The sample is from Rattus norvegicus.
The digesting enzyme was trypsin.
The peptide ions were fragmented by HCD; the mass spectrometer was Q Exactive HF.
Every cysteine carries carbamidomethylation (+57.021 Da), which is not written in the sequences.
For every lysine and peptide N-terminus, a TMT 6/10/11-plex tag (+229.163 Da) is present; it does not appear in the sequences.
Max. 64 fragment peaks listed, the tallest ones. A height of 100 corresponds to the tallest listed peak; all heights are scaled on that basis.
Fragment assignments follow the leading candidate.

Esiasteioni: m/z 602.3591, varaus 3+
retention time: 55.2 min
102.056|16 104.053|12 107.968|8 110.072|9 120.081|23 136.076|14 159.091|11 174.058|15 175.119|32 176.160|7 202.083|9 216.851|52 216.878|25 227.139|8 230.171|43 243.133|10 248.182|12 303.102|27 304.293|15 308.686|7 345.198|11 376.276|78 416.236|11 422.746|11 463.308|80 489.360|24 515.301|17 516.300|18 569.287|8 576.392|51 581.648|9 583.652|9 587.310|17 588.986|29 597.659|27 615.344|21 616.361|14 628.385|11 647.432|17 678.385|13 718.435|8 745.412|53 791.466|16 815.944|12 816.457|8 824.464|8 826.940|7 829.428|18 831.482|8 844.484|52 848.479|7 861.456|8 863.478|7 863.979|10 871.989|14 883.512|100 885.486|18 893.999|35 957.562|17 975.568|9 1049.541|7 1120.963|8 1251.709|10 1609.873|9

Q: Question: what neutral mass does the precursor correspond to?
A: A neutral mass of 1804.055 Da follows from (m/z − 1.00728) × 3.

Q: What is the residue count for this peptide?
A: Its length is 12 residues.

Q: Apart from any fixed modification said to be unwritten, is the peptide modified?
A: None.

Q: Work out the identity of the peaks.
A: 376.276: y1 | 463.308: y2 | 576.392: y3 | 647.432: y4 | 616.361: b3 | 745.412: b4 | 844.484: b5 | 957.562: b6 | 831.482: y6-NH3 | 416.236: y6-NH3(2+) | 102.056: imm. E | 230.171: whole tag

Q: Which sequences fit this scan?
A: CIIEVLSNALSK [confident, 99%]

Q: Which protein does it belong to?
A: Secretogranin-1 (Chgb, O35314), residues 36 to 47.

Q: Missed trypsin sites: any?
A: No missed cleavages.

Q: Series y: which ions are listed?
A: y1, y2, y3 and y4.

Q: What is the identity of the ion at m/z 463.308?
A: The annotation at m/z 463.308 is y2, which stands for the last 2 residues (SK), charge 1+.